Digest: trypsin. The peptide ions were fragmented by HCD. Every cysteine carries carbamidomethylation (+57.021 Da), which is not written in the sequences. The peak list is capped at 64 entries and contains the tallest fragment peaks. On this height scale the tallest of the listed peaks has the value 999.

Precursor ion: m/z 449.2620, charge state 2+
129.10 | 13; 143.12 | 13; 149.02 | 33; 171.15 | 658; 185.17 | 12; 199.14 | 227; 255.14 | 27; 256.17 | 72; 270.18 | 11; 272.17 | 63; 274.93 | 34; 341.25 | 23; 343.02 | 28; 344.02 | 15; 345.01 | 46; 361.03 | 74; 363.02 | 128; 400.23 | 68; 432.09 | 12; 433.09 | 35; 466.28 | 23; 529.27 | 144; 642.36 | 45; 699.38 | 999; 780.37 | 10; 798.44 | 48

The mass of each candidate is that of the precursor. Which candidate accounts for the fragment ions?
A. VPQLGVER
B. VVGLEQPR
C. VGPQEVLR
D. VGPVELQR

The answer is B, VVGLEQPR. Tally of matched b and y ions: 1 for A, 8 for B, 1 for C and 1 for D.

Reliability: high
Labelled peaks: a2 (171.15) | b2 (199.14) | y2-17 (255.14) | b3 (256.17) | internal VGL (270.18) | y2 (272.17) | y3 (400.23) | y4 (529.27) | y5 (642.36) | y6 (699.38) | y7 (798.44)